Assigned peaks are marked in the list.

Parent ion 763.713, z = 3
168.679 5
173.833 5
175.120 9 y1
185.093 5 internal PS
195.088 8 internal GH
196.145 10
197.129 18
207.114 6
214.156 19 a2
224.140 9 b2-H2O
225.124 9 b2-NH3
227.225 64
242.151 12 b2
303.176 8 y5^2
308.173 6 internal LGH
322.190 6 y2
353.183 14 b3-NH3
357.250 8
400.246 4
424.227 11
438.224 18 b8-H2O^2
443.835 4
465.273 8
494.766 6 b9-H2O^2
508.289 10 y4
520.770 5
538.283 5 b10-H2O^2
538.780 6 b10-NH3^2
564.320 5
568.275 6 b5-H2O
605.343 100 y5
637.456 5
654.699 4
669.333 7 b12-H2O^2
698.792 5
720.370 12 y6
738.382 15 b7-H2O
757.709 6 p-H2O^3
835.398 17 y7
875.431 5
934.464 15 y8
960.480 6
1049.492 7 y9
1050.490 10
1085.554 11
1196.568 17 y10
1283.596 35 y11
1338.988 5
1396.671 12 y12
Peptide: QLQTDLGHLSFN[+0.9840]VDDPSVFR
Estimated confidence: high, 99%
PTMs: deamidation on N12; Elemental formula: C101H153N27O34; Theoretical neutral mass: 2288.1073 Da; Intensity explained: 66%; Cleavages seen: 12 of 19; From protein: Poly [ADP-ribose] polymerase (parp14rs1, B0UYL3); Residues: 577-596; Taxon: Danio rerio; Measured neutral mass: 2288.117 Da

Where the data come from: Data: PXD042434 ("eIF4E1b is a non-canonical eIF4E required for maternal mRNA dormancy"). Sampled organism(s): Danio rerio. The protein sample was treated with trypsin for digestion. Fragmentation technique: HCD.